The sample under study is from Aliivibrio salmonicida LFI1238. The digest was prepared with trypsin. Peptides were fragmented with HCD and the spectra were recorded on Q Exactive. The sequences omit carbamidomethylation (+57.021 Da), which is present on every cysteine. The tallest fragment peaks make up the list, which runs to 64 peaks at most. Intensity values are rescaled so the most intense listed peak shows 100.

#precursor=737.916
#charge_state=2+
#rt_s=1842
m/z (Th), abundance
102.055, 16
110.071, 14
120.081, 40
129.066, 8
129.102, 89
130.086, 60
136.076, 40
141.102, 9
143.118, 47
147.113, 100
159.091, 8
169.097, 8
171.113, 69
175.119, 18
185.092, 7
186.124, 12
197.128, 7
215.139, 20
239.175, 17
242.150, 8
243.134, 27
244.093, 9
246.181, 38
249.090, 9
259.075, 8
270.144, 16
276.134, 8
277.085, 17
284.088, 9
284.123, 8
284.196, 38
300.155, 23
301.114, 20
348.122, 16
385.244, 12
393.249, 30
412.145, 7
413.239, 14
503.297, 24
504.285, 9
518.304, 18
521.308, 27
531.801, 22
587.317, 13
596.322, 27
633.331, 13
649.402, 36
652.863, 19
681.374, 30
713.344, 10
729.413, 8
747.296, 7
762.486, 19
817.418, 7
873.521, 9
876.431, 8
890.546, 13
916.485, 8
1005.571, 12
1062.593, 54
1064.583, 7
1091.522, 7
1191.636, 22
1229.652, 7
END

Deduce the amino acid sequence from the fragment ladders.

The neutral mass of the precursor (m/z 737.916, 2+) is 1473.817 Da.

y series (read from the C-terminus; start 19.018, water plus a proton):
y1 147.113: +128.095 = K
y2 246.181: +99.068 = V
y3 393.249: +147.068 = F
y4 521.308: +128.059 = Q
y5 649.402: +128.094 = K
y6 762.486: +113.084 = L/I
y7 890.546: +128.060 = Q
y8 1005.571: +115.025 = D
y9 1062.593: +57.022 = G
y10 1191.636: +129.043 = E
Last y ion to whole peptide (MH+): 283.19 = a gap that this step does not resolve

Reading from the N-terminal end, the b series starts at a proton (1.007):
b2 171.113: +170.106 = possibly A + V, or G + L/I (order not shown)
b3 284.196: +113.083 = L/I
b4 413.239: +129.043 = E
b(n) 713.344: +300.105 = possibly H + Y, or N + W (order not shown)
b(n) 1229.652: +516.308 = a gap that this step does not resolve
Step from the last b ion to MH+ less water: 227.16 = possibly K + V (order not shown)

Combined: <170.106>LEGDQLKQFVK. These steps give only the mass of each gap. I and L are not distinguished.

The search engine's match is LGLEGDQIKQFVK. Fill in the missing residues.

LG accounts for the 170.106 gap (calc. 170.106).
Peptide mass: 1473.819 Da (calculated).

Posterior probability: 0.99
Marked peaks: 147.113 = y1; 129.102 = y1-H2O; 171.113 = b2; 130.086 = y1-NH3; 1062.593 = y9; 143.118 = a2; 120.081 = imm(F); 284.196 = b3; 246.181 = y2; 649.402 = y5; 681.374 = y12^2; 393.249 = y3; 596.322 = y10^2; 243.134 = internal LE; 521.308 = y4; 503.297 = y4-H2O; 300.155 = internal GLE; 1191.636 = y10; 531.801 = y9^2; 301.114 = internal GDQ; 215.139 = internal LE-CO; 762.486 = y6; 652.863 = y11^2; 102.055 = imm(E); 413.239 = b4; 890.546 = y7; 587.317 = y10-H2O^2; 385.244 = a4; 1005.571 = y8; 713.344 = b7; 504.285 = y4-NH3; 873.521 = y7-NH3; 244.093 = internal DQ; 242.150 = internal QI; 276.134 = internal QF; 1229.652 = b11